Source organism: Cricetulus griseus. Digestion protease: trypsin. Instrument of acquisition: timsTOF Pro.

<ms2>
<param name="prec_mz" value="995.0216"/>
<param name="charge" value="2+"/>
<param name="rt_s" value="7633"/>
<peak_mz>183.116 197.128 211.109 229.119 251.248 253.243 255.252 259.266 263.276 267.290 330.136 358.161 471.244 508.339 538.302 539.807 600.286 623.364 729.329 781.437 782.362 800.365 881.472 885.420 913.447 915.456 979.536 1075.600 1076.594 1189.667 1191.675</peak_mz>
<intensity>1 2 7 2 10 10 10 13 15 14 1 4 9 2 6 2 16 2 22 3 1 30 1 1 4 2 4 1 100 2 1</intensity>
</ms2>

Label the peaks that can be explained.
211.11,b2-H2O
229.12,b2
358.16,b3
471.24,b4
508.34,y2
600.29,b5
623.36,y3
729.33,b6
781.44,y5
782.36,b7-H2O
800.37,b7
913.45,b8
979.54,y7
1076.59,y8
1189.67,y9

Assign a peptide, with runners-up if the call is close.
* [Acetyl]-SVELEEALPPTSADGK[TMTpro] (prob. 99%)

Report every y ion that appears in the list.
y2, y3, y5, y7, y8 and y9.

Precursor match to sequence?
The calculated m/z equals 995.0210; accordingly, the error equals +0.6 ppm.